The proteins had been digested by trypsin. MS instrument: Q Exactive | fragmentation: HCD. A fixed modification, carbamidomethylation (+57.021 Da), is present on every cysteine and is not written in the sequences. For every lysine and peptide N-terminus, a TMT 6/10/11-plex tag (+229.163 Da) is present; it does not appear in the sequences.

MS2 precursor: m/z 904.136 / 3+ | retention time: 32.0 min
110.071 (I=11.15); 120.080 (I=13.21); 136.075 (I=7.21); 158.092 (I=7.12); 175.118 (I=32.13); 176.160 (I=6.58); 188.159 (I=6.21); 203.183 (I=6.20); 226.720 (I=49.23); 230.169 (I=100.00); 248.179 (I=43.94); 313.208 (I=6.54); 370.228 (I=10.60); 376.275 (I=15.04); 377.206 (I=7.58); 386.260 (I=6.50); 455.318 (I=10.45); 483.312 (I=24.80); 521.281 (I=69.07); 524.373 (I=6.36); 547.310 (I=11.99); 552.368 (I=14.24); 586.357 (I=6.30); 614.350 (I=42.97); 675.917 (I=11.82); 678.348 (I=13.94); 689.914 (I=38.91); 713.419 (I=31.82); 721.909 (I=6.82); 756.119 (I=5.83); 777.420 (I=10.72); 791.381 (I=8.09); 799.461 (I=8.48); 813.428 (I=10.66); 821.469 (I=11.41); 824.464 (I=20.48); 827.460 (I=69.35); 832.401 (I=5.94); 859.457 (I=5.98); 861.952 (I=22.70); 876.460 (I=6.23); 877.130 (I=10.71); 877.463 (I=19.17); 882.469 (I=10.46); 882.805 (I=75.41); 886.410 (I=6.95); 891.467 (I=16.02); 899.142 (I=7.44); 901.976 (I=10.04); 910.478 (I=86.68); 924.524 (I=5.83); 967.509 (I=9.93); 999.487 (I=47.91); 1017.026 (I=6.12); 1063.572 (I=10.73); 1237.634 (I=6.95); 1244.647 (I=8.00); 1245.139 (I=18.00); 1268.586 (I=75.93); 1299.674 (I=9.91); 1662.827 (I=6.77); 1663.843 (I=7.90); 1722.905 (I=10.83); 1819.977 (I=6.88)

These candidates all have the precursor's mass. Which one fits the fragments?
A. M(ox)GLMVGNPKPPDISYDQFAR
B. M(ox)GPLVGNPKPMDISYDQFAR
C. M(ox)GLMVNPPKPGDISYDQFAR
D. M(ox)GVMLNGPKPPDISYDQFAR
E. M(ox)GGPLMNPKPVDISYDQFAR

M(ox)GLMVNPPKPGDISYDQFAR, labeled C. How many b and y ions does each candidate match? 10 for A, 5 for B, 18 for C, 10 for D and 6 for E.

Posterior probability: 0.98
Peak labels: 230.169 whole tag; 910.478 y14++; 1268.586 y11+; 882.805 precursor-CH4SO+++; 827.460 b6-CH4SO+; 521.281 y4+; 999.487 y8+; 614.350 b4-CH4SO+; 175.118 y1+; 713.419 b5-CH4SO+; 483.312 b3-CH4SO+; 861.952 y13++; 891.467 b6+; 552.368 internal-PPK; 678.348 b4+; 120.080 imm F; 547.310 b3+; 821.469 internal-PPKPGD; 1722.905 y13+; 777.420 b5+; 813.428 y12++; 370.228 b2-CH4SO+; 455.318 internal-PK; 901.976 y14-NH3++; 967.509 y15++; 377.206 b1+; 136.075 imm Y; 158.092 y1-NH3+; 886.410 y7+; 1819.977 y14+; 721.909 b9++; 1017.026 y16++; 924.524 b7-CH4SO+